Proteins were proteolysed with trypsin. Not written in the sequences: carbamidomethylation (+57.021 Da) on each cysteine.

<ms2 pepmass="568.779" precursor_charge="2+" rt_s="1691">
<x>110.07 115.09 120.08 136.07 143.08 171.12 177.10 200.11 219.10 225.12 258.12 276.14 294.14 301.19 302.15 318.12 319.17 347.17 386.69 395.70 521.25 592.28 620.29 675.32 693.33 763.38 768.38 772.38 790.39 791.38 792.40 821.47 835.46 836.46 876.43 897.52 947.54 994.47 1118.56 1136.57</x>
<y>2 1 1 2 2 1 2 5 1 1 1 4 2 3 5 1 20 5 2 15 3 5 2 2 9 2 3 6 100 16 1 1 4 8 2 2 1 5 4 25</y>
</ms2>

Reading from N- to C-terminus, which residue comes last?
Arginine, i.e. R.

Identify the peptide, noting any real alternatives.
AAGFPTASVCR
Probability: 99%
Other possibilities: none found

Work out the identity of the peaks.
790.39 (y7); 319.17 (a4); 395.70 (y7 2+); 693.33 (y6); 772.38 (y7-H2O); 347.17 (b4); 592.28 (y5); 302.15 (int GFP); 994.47 (y9); 200.11 (b3); 521.25 (y4); 386.69 (y7-H2O 2+); 143.08 (b2); 675.32 (y6-H2O); 120.08 (F immonium); 318.12 (y2-NH3); 115.09 (a2)

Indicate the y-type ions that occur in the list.
y4, y5, y6, y7 and y9.